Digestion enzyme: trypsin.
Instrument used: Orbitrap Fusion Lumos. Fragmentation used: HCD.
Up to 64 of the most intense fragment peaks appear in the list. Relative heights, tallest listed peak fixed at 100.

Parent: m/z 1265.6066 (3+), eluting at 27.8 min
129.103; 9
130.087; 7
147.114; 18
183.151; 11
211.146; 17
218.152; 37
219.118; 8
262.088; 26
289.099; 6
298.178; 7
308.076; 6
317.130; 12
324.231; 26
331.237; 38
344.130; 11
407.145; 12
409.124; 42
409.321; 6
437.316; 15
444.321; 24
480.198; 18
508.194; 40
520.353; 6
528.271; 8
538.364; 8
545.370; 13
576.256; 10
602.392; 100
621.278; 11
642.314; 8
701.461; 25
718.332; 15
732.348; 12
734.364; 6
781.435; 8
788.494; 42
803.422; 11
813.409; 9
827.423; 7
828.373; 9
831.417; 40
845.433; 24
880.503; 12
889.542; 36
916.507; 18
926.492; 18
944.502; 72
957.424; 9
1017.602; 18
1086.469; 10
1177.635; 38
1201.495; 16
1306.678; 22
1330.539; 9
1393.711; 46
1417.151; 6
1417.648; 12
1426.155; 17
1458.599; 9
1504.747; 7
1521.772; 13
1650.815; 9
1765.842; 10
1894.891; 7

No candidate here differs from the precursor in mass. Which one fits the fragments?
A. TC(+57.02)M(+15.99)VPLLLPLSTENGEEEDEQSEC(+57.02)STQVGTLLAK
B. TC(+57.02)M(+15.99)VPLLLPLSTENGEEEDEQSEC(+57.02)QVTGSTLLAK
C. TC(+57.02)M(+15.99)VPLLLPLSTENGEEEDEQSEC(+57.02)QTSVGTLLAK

C, namely TC(+57.02)M(+15.99)VPLLLPLSTENGEEEDEQSEC(+57.02)QTSVGTLLAK. Matches (b and y ions) = 22 for A, 21 for B and 24 for C.

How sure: 99%
What each peak is:
602.392: y6
944.502: b8
1393.711: y13
409.124: b3
788.494: y8
508.194: b4
831.417: b7
1177.635: y11
331.237: y3
218.152: y2
889.542: y9
324.231: PLL internal
262.088: b2
701.461: y7
444.321: y4
1306.678: y12
926.492: b8-H2O
916.507: a8
147.114: y1
1017.602: y10
480.198: a4
211.146: PL internal
1426.155: y26++
718.332: b6
437.316: PLLL internal
545.370: y5
1521.772: y14
407.145: C(+57.02)M(+15.99)V internal
880.503: b8-CH4SO
1417.648: y26-NH3++
183.151: PL-CO internal
803.422: a7
1765.842: y16
813.409: b7-H2O
1650.815: y15
129.103: y1-H2O
642.314: PLSTEN internal
528.271: PLSTE internal
1504.747: y14-NH3
130.087: y1-NH3
298.178: PLS internal
1894.891: y17
308.076: C(+57.02)M(+15.99) internal
1417.151: y26-H2O++
289.099: C(+57.02)Q internal